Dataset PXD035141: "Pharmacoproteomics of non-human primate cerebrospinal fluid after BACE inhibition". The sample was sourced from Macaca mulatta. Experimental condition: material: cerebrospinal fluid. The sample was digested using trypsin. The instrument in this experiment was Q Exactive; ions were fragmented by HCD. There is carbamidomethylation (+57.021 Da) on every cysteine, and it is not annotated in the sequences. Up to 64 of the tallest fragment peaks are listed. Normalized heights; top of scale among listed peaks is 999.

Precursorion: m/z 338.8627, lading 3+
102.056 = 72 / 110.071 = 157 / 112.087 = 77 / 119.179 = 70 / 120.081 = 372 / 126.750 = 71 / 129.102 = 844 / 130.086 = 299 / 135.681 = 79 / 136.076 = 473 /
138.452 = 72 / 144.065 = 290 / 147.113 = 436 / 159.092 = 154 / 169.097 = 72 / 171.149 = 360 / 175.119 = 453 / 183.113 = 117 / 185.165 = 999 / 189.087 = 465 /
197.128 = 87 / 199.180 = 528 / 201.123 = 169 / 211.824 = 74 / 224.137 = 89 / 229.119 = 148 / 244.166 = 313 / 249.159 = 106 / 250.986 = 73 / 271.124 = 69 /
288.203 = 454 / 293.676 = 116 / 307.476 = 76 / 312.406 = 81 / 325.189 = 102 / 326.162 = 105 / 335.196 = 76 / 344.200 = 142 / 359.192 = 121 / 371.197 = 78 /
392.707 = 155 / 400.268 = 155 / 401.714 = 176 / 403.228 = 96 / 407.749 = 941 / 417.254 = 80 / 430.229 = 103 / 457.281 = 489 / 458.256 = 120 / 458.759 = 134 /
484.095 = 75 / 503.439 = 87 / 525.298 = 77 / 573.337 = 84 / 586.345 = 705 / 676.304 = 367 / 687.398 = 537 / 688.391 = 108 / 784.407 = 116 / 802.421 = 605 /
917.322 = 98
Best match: VIDTWRPK
Probability correct: 0.99
Modified residues: none; Elemental formula: C47H75N13O12; Calculated mass: 1013.5658 Da; Neutral mass: 1013.566 Da
Peaks accounted for:
102.056 = 72 "?" / 110.071 = 157 "?" / 112.087 = 77 "R-NH3 immonium" / 119.179 = 70 "?" / 120.081 = 372 "?" / 126.750 = 71 "?" / 129.102 = 844 "y(1)-H2O" / 130.086 = 299 "y(1)-NH3" / 135.681 = 79 "?" / 136.076 = 473 "?" /
138.452 = 72 "?" / 144.065 = 290 "?" / 147.113 = 436 "y(1)" / 159.092 = 154 "W immonium" / 169.097 = 72 "?" / 171.149 = 360 "?" / 175.119 = 453 "?" / 183.113 = 117 "?" / 185.165 = 999 "a(2)" / 189.087 = 465 "?" /
197.128 = 87 "?" / 199.180 = 528 "?" / 201.123 = 169 "?" / 211.824 = 74 "?" / 224.137 = 89 "?" / 229.119 = 148 "?" / 244.166 = 313 "y(2)" / 249.159 = 106 "?" / 250.986 = 73 "?" / 271.124 = 69 "?" /
288.203 = 454 "?" / 293.676 = 116 "y(4)++" / 307.476 = 76 "?" / 312.406 = 81 "?" / 325.189 = 102 "?" / 326.162 = 105 "?" / 335.196 = 76 "y(5)-H2O++" / 344.200 = 142 "y(5)++" / 359.192 = 121 "?" / 371.197 = 78 "?" /
392.707 = 155 "y(6)-H2O++" / 400.268 = 155 "y(3)" / 401.714 = 176 "y(6)++" / 403.228 = 96 "?" / 407.749 = 941 "?" / 417.254 = 80 "?" / 430.229 = 103 "?" / 457.281 = 489 "?" / 458.256 = 120 "y(7)++" / 458.759 = 134 "y(7)++ isotope" /
484.095 = 75 "?" / 503.439 = 87 "?" / 525.298 = 77 "?" / 573.337 = 84 "?" / 586.345 = 705 "y(4)" / 676.304 = 367 "?" / 687.398 = 537 "y(5)" / 688.391 = 108 "?" / 784.407 = 116 "y(6)-H2O" / 802.421 = 605 "y(6)" /
917.322 = 98 "?"